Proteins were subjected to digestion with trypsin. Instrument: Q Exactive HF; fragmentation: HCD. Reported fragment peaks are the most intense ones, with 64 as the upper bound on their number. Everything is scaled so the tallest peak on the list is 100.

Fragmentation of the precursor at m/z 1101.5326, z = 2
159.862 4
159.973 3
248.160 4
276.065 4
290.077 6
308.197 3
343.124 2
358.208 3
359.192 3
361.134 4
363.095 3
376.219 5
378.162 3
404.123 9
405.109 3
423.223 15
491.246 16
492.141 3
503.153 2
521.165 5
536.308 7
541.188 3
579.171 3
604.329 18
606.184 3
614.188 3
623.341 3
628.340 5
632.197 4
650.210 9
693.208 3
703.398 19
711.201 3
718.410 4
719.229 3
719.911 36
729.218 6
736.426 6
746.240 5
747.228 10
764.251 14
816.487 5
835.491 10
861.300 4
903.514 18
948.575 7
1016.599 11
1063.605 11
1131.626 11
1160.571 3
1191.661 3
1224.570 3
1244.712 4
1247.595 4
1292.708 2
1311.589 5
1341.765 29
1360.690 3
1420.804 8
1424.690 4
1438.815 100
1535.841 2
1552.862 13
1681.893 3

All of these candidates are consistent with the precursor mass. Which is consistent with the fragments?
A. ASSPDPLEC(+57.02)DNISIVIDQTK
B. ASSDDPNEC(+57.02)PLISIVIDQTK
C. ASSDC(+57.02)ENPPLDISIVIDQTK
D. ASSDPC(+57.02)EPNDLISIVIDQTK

C, peptide ASSDC(+57.02)ENPPLDISIVIDQTK.

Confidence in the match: 0.99
Ion assignments: {"y2": 248.160, "y3": 376.219, "y4": 491.246, "y5": 604.329, "y6": 703.398, "y7": 816.487, "y8": 903.514, "y9": 1016.599, "y10": 1131.626, "y11": 1244.712, "y12": 1341.765, "y13": 1438.815, "y13^2+": 719.911, "y14": 1552.862, "y15": 1681.893, "b4": 361.134, "b5": 521.165, "b6": 650.210, "b7": 764.251, "b8": 861.300, "y3-H2O": 358.208, "y3-NH3": 359.192, "y13-H2O": 1420.804, "y14-NH3": 1535.841, "b4-H2O": 343.124, "b5-H2O": 503.153, "b6-H2O": 632.197, "b7-H2O": 746.240, "b7-NH3": 747.228, "internal DC(+57.02)": 276.065, "internal PPL": 308.197, "internal SDC(+57.02)": 363.095, "internal C(+57.02)EN": 404.123, "internal DC(+57.02)E": 405.109, "internal PPLD": 423.223, "internal SDC(+57.02)E": 492.141, "internal PPLDI": 536.308, "internal PPLDIS": 623.341}